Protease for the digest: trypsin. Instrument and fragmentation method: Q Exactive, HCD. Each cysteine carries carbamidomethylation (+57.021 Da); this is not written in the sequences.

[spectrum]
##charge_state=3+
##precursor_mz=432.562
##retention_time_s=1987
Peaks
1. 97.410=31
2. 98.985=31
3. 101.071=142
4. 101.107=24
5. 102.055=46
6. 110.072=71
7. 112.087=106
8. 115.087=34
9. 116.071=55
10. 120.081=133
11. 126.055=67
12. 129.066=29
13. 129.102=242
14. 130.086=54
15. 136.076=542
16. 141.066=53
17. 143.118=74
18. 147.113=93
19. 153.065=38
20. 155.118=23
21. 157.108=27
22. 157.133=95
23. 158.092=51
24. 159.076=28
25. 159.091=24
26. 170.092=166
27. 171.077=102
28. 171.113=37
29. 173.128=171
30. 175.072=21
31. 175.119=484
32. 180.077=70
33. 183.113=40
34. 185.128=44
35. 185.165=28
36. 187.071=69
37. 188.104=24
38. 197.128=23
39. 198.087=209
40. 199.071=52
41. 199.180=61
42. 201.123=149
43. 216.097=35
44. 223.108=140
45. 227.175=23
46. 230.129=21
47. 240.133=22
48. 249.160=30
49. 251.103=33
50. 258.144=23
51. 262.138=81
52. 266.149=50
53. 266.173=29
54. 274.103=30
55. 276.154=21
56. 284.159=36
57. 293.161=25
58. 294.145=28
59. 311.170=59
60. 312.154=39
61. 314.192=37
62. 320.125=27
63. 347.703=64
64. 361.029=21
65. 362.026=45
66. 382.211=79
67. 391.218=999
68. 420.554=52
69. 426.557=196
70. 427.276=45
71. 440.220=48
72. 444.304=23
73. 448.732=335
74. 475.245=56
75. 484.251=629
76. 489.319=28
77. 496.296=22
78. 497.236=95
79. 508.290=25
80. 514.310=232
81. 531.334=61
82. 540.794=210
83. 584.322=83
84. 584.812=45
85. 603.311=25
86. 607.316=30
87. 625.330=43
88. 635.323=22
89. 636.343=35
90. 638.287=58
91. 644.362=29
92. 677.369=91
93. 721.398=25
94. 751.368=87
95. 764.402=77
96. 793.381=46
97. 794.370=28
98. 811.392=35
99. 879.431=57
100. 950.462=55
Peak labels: {"y1 +R": 175.119, "y3 +IR": 444.304, "y4 +S": 531.334, "y4++": 266.173, "y5++ +Y": 347.703, "y6++ +S": 391.218, "y7++ +D": 448.732, "y8++ +A": 484.251, "y9++ +I": 540.794, "b2 +QS": 216.097, "y1-H2O": 157.108, "y1-NH3": 158.092, "y2-NH3": 314.192, "y3-NH3": 427.276, "y4-NH3": 514.310, "y5-NH3": 677.369, "y6-NH3": 764.402, "y7-NH3": 879.431, "y7-NH3++": 440.220, "y8-NH3": 950.462, "y8-H2O++": 475.245, "b2-H2O": 198.087, "b2-NH3": 199.071, "b3-H2O": 311.170, "b3-NH3": 312.154, "b4-H2O": 382.211, "b5-H2O": 497.236, "a1": 101.071, "a2": 188.104, "parent-H2O+++": 426.557, "internal IA-CO": 157.133, "internal AD-CO": 159.076, "internal SI-CO": 173.128, "internal SI-H2O": 183.113, "internal IA": 185.128, "internal AD": 187.071, "internal SI": 201.123, "internal SY-CO": 223.108, "internal SY": 251.103, "internal ADS": 274.103, "immonium R-NH3": 112.087, "immonium Y": 136.076}
Peptide matches:
  QSIADSYSIRR [secure, 99%]
Chemical formula: C54H90N18O19; Bonds covered: 8 of 10; Neutral mass: 1294.664 Da; Stretches of unproven order: Q1-S2, I9-R10